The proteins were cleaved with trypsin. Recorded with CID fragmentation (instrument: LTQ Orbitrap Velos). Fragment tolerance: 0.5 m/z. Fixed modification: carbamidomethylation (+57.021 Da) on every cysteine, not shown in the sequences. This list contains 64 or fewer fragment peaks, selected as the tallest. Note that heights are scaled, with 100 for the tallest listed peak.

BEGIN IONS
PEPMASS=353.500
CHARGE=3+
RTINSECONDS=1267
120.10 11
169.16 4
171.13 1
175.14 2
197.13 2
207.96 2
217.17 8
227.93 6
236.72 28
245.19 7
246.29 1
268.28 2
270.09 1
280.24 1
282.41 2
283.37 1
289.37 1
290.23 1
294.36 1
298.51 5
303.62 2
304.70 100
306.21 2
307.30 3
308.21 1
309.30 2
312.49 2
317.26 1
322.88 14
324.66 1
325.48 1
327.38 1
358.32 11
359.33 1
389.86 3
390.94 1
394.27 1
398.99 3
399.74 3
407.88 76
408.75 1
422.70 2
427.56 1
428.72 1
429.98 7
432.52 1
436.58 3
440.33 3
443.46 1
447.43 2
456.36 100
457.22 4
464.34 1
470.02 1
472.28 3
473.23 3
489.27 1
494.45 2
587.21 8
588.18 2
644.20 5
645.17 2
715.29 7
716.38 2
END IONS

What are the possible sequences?
FPVAGDCHR
Reliability: secure

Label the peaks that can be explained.
y5 644.20; y5^2+ 322.88; y6 715.29; y6^2+ 358.32; y7^2+ 407.88; y8^2+ 456.36; y8^3+ 304.70; b2 245.19; a2 217.17; b5^2+ or y3^2+ 236.72; y4 or b6 587.21; imm(F) 120.10; y5 isotope 645.17; y6 isotope 716.38